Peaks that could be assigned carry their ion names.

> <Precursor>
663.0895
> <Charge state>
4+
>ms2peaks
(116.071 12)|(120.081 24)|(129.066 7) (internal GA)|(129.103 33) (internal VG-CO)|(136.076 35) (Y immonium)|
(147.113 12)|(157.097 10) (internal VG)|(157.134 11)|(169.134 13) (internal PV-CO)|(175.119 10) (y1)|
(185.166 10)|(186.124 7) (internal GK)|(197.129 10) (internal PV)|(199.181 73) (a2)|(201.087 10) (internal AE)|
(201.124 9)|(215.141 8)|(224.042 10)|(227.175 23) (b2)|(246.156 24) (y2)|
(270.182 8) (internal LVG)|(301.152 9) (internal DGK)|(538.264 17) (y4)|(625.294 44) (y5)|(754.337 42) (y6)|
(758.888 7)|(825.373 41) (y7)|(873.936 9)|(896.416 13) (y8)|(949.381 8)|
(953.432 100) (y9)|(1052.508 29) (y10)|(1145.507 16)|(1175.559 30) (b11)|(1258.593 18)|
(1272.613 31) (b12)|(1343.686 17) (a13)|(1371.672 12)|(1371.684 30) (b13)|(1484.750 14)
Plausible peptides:
1) LIDGKPASYDDPVILVGAAESYEAR | 99%
Calculated monoisotopic mass: 2648.3334 Da | Error: -1.7 ppm | Bond coverage: 13 of 24 | Organism: Bacillus subtilis | Measured neutral mass: 2648.329 Da

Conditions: Source species: Bacillus subtilis subsp. subtilis str. 168. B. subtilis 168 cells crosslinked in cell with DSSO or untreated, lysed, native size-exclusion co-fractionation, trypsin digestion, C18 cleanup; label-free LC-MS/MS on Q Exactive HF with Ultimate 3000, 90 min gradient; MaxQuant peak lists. For digestion, trypsin was used.